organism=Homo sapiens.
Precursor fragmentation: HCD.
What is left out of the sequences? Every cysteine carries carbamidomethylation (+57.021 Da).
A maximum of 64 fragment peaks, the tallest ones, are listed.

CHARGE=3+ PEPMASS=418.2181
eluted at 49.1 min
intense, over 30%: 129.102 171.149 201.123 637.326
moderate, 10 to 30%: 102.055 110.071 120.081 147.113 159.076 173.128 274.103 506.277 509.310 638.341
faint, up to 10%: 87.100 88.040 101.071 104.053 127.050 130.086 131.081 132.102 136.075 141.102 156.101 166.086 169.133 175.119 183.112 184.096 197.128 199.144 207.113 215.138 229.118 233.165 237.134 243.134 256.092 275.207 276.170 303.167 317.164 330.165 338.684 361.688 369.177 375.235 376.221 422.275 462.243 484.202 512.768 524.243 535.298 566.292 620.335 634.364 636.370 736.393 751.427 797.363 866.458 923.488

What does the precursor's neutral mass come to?
Multiplying (m/z − 1.00728) by 3 gives a neutral mass of 1251.632 Da.

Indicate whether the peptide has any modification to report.
No reportable modification.

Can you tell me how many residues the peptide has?
The peptide is 11 residues long.

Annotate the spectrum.
a(1) at 88.040 | E immonium at 102.055 | F immonium at 120.081 | y(1)-H2O at 129.102 | y(1)-NH3 at 130.086 | int. TG-CO at 131.081 | y(1) at 147.113 | int. TG at 159.076 | int. LT-H2O at 197.128 | a(2) at 201.123 | int. LT at 215.138 | b(2) at 229.118 | int. LE at 243.134 | int. TGD-H2O at 256.092 | int. TGD at 274.103 | y(2) at 275.207 | int. FK at 276.170 | b(3) at 330.165 | b(4)-H2O at 369.177 | y(6)++ at 376.221 | y(3) at 422.275 | y(8)++ at 462.243 | b(5)-H2O at 484.202 | y(4) at 509.310 | y(9)++ at 512.768 | y(5)-H2O at 620.335 | y(5) at 638.341 | y(6) at 751.427 | y(7) at 866.458 | y(8) at 923.488

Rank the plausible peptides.
- DLTGDLESFKK (confidence 99%)

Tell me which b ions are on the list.
b2 and b3.

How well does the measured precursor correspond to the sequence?
Error in ppm: -1.8 (calculated m/z 418.2188).

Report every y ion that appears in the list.
y1, y2, y3, y4, y5, y6, y7, y8 and y9.